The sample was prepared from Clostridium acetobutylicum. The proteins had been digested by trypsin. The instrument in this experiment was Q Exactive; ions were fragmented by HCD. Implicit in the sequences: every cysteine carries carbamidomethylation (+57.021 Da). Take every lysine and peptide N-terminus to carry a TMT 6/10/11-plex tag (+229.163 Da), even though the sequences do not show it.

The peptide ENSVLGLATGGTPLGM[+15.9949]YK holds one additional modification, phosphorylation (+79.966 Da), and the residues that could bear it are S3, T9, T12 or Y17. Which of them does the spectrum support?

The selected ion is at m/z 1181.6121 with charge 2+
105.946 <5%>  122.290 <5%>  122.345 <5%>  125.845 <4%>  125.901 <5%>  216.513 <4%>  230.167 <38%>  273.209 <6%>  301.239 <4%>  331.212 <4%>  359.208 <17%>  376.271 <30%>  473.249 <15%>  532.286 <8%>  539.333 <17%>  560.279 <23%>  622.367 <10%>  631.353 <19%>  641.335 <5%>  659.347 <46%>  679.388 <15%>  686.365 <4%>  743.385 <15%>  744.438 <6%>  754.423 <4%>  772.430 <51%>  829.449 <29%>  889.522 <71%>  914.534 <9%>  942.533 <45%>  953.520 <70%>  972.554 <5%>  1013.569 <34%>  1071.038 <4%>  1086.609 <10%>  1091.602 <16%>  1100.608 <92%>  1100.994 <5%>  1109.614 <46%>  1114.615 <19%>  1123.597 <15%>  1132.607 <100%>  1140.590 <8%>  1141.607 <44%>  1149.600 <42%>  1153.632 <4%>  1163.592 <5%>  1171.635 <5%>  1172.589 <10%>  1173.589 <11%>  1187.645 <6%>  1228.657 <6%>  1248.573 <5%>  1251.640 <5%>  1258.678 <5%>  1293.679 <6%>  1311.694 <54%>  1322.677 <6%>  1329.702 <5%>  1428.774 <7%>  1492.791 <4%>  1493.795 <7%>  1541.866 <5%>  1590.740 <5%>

It is T12, and not T9, that fits b9+ at 1114.615, b10+ at 1171.635 and b11+ at 1228.657. Agreement with y2+ at 539.333, y4+ at 743.385 and y6+ at 953.520 is found for T12 but not for Y17. Ion evidence (b4+ at 659.347, b5+ at 772.430 and b7+ at 942.533) fits T12, not S3. Result: site T12, ENSVLGLATGGT[+79.9663]PLGM[+15.9949]YK.

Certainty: almost certain
Identified fragments: 1132.607 (p-H3PO4++); 889.522 (y6-CH4SO+); 953.520 (y6+); 1311.694 (b12-H3PO4+); 772.430 (b5+); 659.347 (b4+); 942.533 (b7+); 1149.600 (p-CH4SO++); 230.167 (whole tag); 1013.569 (b8+); 376.271 (y1+); 829.449 (b6+); 560.279 (b3+); 631.353 (a4+); 1114.615 (b9+); 539.333 (y2+); 359.208 (b1+); 679.388 (y4-CH4SO+); 743.385 (y4+); 473.249 (b2+); 1172.589 (p-H2O++); 622.367 (y3-CH4SO+); 914.534 (a7+); 532.286 (a3+); 1493.795 (y13-H3PO4+ 13C); 1228.657 (b11+); 744.438 (a5+); 1322.677 (y11-H3PO4+); 1251.640 (y10-H3PO4+); 641.335 (b4-H2O+); 1171.635 (b10+); 1248.573 (y9+); 1492.791 (y13-H3PO4+); 754.423 (b5-H2O+); 686.365 (y3+); 1153.632 (b10-H2O+); 331.212 (a1+)